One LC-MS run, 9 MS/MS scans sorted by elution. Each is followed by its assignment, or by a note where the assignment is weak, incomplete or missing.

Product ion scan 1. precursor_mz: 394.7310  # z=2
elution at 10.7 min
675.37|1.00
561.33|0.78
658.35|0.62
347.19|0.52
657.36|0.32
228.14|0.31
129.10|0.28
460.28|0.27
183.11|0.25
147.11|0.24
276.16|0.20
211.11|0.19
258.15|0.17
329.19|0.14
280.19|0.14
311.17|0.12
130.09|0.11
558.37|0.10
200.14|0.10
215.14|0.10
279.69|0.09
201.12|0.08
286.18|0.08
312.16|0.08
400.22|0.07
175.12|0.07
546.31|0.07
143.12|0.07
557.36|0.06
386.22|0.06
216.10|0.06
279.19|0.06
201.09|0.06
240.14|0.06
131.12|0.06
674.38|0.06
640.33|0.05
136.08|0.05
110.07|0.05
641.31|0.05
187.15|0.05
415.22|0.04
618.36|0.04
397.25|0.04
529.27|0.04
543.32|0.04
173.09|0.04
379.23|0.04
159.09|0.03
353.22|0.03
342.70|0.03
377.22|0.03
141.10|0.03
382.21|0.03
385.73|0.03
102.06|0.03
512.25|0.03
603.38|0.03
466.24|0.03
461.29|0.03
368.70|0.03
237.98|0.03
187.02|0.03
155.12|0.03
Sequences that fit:
- LNTLAEK (95%)
Modified residues: none | Chemical formula: C34H61N9O12 | Monoisotopic mass: 787.4440 Da | Precursor mass error: +4.4 ppm | Protein match: ATPase, P-type (Transporting), HAD superfamily, subfamily IC (SAMN02745219_00893, A0A1M6DFN2)
Assignments: {"147.11": "y1", "276.16": "y2", "347.19": "y3", "460.28": "y4", "561.33": "y5", "675.37": "y6", "228.14": "b2", "329.19": "b3", "129.10": "y1-H2O", "130.09": "y1-NH3", "258.15": "y2-H2O", "543.32": "y5-H2O", "657.36": "y6-H2O", "658.35": "y6-NH3", "211.11": "b2-NH3", "311.17": "b3-H2O", "312.16": "b3-NH3", "200.14": "a2", "385.73": "p-H2O++", "386.22": "p-NH3++", "173.09": "AE-CO internal", "187.15": "TL-CO internal", "201.09": "AE internal", "215.14": "TL internal", "216.10": "NT internal", "286.18": "TLA internal", "400.22": "NTLA internal", "415.22": "TLAE internal", "102.06": "imm(E)"}

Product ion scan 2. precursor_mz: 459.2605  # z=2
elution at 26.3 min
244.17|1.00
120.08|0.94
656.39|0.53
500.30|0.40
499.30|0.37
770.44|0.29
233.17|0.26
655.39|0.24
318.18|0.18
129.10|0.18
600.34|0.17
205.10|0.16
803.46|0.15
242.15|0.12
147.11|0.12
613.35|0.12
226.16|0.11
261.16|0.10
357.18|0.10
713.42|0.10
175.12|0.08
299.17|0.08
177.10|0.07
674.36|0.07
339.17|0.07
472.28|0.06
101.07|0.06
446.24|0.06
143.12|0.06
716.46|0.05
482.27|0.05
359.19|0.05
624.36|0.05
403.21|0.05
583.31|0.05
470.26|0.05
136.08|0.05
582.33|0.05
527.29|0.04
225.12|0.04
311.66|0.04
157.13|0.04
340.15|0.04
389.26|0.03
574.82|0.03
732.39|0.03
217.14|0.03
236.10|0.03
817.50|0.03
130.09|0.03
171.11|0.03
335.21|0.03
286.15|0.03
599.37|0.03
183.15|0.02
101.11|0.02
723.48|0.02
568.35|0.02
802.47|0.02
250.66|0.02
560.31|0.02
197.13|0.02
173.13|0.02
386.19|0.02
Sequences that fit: unknown

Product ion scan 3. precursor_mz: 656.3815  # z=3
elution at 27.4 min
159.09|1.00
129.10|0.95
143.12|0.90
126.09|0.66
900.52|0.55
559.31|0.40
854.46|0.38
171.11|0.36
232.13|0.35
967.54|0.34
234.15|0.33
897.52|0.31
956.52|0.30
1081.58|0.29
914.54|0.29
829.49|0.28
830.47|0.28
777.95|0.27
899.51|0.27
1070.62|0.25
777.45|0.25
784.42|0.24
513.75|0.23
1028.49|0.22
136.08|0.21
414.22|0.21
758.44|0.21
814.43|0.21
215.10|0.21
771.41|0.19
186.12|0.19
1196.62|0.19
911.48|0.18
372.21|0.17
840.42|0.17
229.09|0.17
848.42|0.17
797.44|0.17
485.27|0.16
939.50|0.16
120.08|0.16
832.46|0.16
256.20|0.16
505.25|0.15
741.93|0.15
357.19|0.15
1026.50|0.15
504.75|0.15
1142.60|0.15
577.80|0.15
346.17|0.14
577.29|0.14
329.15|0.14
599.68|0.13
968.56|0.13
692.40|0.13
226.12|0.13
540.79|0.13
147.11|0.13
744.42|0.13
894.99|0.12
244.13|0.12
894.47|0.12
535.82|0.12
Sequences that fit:
- AVDKAVEAIK[+42.0106]AAAKPVESK (99%)
Modified residues: acetylation on K10 | Chemical formula: C87H151N23O28 | Monoisotopic mass: 1966.1099 Da | Precursor mass error: +6.5 ppm | Protein match: Chaperonin GroEL (groEL, A0A1M6E6S5)
Assignments: {"147.11": "y1", "234.15": "y2", "559.31": "y5", "758.44": "y7", "829.49": "y8", "900.52": "y9", "1070.62": "y10", "535.82": "y10++", "692.40": "y13++", "741.93": "y14++", "777.45": "y15++", "171.11": "b2", "485.27": "b5", "357.19": "b7++", "784.42": "b8", "897.52": "b9", "129.10": "y1-H2O", "744.42": "b15-H2O++", "143.12": "a2", "126.09": "imm(K(ac)-NH3)", "777.95": "y15++ isotope"}

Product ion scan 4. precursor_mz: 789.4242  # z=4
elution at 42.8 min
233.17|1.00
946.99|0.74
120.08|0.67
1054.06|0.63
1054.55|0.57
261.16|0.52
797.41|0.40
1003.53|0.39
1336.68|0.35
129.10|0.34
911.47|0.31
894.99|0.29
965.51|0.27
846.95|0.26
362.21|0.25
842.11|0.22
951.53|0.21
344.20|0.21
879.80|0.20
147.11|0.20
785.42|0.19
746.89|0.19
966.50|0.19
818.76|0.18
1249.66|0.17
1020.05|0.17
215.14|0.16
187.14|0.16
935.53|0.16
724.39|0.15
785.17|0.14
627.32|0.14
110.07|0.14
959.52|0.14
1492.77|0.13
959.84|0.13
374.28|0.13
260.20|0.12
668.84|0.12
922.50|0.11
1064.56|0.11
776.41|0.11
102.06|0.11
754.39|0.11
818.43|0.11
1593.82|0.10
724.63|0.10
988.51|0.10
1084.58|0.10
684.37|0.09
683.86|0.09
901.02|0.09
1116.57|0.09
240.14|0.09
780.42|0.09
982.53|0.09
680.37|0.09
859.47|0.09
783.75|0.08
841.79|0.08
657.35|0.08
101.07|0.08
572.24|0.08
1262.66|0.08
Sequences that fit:
- FIEKNGEGIQHIAFRVENLEQALEELK (99%)
Modified residues: none | Chemical formula: C141H224N38O44 | Monoisotopic mass: 3153.6459 Da | Precursor mass error: +6.9 ppm | Protein match: Methylmalonyl-CoA epimerase (SAMN02745219_00418, A0A1M6BJE1)
Assignments: {"147.11": "y1", "260.20": "y2", "959.52": "y8", "859.47": "y14++", "894.99": "y15++", "951.53": "y16++", "1020.05": "y17++", "680.37": "y17+++", "841.79": "y22+++", "922.50": "y24+++", "965.51": "y25+++", "261.16": "b2", "988.51": "b9", "1116.57": "b10", "627.32": "b11++", "683.86": "b12++", "818.43": "b21+++", "1262.66": "b22++", "842.11": "b22+++", "879.80": "b23+++", "1003.53": "b26+++", "129.10": "y1-H2O", "233.17": "a2", "362.21": "a3", "785.17": "p-NH3++++", "101.07": "imm(Q)", "102.06": "imm(E)", "110.07": "imm(H)", "120.08": "imm(F)", "684.37": "b12++ isotope", "785.42": "p-NH3++++ isotope", "818.76": "b21+++ isotope"}

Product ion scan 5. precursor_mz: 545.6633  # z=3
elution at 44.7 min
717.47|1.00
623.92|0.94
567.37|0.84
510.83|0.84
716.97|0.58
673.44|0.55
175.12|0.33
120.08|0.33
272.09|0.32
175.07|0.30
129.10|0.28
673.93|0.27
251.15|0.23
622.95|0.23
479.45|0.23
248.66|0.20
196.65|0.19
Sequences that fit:
- DSSVLLHILNLVRR (90%)
Modified residues: none | Chemical formula: C72H127N23O20 | Monoisotopic mass: 1633.9628 Da | Precursor mass error: +3.2 ppm | Protein match: tRNA(Ile)-lysidine synthetase, N-terminal domain-containing protein (SAMN02745219_01244, A0A1M6ELS6)
Assignments: {"175.12": "y1", "510.83": "y8++", "567.37": "y9++", "623.92": "y10++", "673.44": "y11++", "716.97": "y12++", "272.09": "b3-H2O", "175.07": "a2", "251.15": "LH internal", "717.47": "y12++ isotope"}

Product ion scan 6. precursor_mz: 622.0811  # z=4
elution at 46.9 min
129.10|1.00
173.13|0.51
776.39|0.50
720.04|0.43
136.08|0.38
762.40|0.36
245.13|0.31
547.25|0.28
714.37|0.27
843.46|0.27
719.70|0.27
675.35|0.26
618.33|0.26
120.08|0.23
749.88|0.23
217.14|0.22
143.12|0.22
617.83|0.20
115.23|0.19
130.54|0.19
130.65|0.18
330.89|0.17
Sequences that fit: unknown

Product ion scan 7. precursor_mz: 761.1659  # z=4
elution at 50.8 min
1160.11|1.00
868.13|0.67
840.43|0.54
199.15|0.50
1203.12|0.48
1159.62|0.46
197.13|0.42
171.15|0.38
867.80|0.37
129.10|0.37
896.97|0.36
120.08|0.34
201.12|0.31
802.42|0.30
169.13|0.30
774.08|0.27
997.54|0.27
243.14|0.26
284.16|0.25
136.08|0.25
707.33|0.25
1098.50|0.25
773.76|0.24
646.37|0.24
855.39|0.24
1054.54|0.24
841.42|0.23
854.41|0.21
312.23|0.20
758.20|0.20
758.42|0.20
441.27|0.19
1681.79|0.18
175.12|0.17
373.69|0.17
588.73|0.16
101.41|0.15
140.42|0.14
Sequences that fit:
- VVLEPVSPLDSLLEELEAEARQKGYTR (90%)
Modified residues: none | Chemical formula: C134H221N35O45 | Monoisotopic mass: 3040.6081 Da | Precursor mass error: +8.7 ppm | Protein match: Looped-hinge helix DNA binding domain-containing protein, AbrB family (SAMN02745219_02088, A0A1M6HR69)
Assignments: {"175.12": "y1", "840.43": "y14++", "896.97": "y15++", "1054.54": "y18++", "1159.62": "y20++", "1203.12": "y21++", "802.42": "y21+++", "867.80": "y23+++", "199.15": "b2", "312.23": "b3", "441.27": "b4", "171.15": "a2", "284.16": "PVS internal", "136.08": "imm(Y)", "1160.11": "y20++ isotope"}

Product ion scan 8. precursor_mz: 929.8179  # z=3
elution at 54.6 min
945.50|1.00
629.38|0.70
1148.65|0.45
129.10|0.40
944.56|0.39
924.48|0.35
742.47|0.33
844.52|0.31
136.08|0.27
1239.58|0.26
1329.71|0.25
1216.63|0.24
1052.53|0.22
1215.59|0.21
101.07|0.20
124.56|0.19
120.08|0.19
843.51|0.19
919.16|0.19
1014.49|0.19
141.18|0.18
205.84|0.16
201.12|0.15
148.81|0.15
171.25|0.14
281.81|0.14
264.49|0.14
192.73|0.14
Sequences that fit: no reliable match

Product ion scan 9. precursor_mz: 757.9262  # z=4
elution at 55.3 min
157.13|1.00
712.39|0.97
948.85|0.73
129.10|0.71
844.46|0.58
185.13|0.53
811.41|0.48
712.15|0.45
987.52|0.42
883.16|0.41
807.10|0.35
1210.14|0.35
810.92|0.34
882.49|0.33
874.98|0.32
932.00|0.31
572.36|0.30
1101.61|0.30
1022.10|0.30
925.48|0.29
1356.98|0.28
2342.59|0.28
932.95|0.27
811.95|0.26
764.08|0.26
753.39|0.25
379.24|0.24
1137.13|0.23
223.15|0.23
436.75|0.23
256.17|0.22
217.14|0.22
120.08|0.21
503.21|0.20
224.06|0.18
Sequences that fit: no peptide assigned

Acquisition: Sampled organism(s): Desulfofundulus sp. TPOSR. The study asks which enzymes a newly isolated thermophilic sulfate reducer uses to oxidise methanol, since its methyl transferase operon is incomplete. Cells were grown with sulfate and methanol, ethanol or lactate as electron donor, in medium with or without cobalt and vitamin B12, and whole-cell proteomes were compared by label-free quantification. Conditions of this sample: strain: TPOSR (DSM 110707); genome: GCF_011393055.1; material: cells; treatment: lactate (20 mM) as electron donor; time: mid-exponential phase. The protease used was trypsin. Peptides were fragmented with HCD and the spectra were recorded on Orbitrap Exploris 480.